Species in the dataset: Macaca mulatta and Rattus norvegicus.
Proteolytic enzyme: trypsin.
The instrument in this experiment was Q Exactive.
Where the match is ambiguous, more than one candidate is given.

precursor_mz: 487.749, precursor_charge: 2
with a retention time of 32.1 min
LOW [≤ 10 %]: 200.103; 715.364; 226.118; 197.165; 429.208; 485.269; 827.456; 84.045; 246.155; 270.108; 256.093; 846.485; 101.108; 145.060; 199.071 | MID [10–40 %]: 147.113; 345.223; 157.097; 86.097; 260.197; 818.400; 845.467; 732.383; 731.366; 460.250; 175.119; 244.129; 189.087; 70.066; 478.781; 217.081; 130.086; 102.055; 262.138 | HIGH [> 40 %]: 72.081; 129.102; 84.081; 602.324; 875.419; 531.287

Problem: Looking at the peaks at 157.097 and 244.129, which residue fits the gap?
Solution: Observed difference: 87.032. Matching residue: serine (S). Residue mass: 87.032.

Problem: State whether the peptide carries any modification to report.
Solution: The answer is no.

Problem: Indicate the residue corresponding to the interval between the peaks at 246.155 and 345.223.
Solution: Between the peaks lies a gap of 99.068, matching valine (V), for which the residue mass is 99.068.

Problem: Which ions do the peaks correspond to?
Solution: 72.08 immonium V, 84.05 immonium E-H2O, 102.06 immonium E, 129.10 a_2, 145.06 internal GS, 157.10 b_2, 175.12 y_1, 189.09 internal SE-CO, 199.07 internal SE-H2O, 217.08 internal SE, 226.12 b_3-H2O, 244.13 b_3, 246.16 y_2, 345.22 y_3, 429.21 y_9-H2O²⁺, 460.25 y_4, 531.29 y_5, 602.32 y_6, 731.37 y_7, 818.40 y_8, 875.42 y_9

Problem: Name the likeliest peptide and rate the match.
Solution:
#1 VGSEAADVAR	99%
Another precursor seems to contribute: KLQDKVDK, charge 2, m/z 487.29; its peaks: 147.11 y_1, 262.14 y_2, 485.27 b_4, 732.38 y_6, 827.46 b_7, 845.47 y_7